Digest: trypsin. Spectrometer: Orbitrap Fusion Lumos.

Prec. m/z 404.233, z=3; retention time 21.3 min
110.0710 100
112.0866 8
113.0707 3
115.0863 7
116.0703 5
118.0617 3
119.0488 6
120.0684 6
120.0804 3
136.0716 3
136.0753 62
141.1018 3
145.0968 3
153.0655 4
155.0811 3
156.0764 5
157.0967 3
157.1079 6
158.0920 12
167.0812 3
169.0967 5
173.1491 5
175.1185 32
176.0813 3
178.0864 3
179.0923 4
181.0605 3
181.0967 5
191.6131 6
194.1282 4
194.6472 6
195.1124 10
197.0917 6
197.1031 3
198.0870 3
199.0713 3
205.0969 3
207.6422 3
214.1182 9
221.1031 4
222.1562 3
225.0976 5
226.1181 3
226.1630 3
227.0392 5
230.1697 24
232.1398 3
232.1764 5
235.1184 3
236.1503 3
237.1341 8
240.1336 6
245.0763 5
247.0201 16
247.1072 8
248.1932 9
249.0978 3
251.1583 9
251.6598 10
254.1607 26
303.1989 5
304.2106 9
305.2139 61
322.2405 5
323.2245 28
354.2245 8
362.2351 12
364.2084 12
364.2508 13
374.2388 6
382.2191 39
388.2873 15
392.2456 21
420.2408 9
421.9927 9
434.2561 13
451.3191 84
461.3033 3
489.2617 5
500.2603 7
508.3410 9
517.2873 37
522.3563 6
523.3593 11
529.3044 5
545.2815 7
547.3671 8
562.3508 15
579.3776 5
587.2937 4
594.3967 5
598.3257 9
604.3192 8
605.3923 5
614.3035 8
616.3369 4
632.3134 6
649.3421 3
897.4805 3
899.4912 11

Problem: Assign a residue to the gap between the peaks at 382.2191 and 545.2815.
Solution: With a residue mass of 163.0633, tyrosine (Y) matches the gap of 163.0624.

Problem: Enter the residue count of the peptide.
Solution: Residue count: 7.

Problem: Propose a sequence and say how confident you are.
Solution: RPQYSQK[TMTpro]
Est. probability: 90%

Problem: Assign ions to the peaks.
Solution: immonium R-NH3 (112.0866) | immonium Y (136.0753) | b3 2+ (191.6131) | y1 2+ (226.1630) | b2-H2O (236.1503) | b2-NH3 (237.1341) | b2 (254.1607) | tag ion (305.2139) | a3 (354.2245) | b3-H2O (364.2084) | b3 (382.2191) | y1 (451.3191) | a4 (517.2873) | b4 (545.2815) | y2-NH3 (562.3508) | y2 (579.3776) | a5 (604.3192) | b5-H2O (614.3035) | b5 (632.3134)